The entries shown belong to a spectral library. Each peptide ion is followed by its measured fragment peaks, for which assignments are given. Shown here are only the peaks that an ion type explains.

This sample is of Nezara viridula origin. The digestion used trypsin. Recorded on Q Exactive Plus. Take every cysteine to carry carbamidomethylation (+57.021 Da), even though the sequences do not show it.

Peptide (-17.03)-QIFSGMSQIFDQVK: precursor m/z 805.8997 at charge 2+
120.081 / 100 <imm. F>
129.103 / 7 <y1-18>
130.086 / 12 <y1-17>
147.113 / 17 <y1>
207.113 / 7 <b2-18>
246.180 / 13 <y2>
372.192 / 39 <b3>
441.212 / 8 <b4-18>
459.220 / 7 <b4>
489.268 / 25 <y4>
498.235 / 63 <b5-18>
516.244 / 30 <b5>
636.335 / 51 <y5>
749.415 / 28 <y6>
860.455 / 9 <y7-17>
877.469 / 7 <y7>
964.508 / 63 <y8>
1095.554 / 9 <y9>
1152.568 / 14 <y10>
Confidence: high, 99%

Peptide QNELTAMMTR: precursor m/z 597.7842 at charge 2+
84.045 / 18 <imm. E-18>
86.097 / 23 <imm. L/I>
87.056 / 2 <imm. N>
101.071 / 14 <a1>
102.055 / 16 <imm. E>
175.119 / 12 <y1>
215.139 / 4 <LT internal>
225.098 / 17 <b2-18>
226.082 / 24 <b2-17>
243.109 / 13 <b2>
244.093 / 2 <NE internal>
259.139 / 4 <y2-17>
276.168 / 9 <y2>
354.139 / 15 <b3-18>
355.124 / 39 <b3-17>
372.150 / 11 <b3>
390.182 / 2 <y3-17>
407.207 / 20 <y3>
467.224 / 6 <b4-18>
468.211 / 6 <b4-17>
538.247 / 30 <y4>
569.257 / 6 <b5-17>
588.778 / 96 <parent-18^2>
609.284 / 55 <y5>
692.322 / 2 <y6-18>
710.332 / 100 <y6>
823.416 / 38 <y7>
934.445 / 2 <y8-18>
952.457 / 31 <y8>
1066.493 / 6 <y9>
Confidence: high, 99%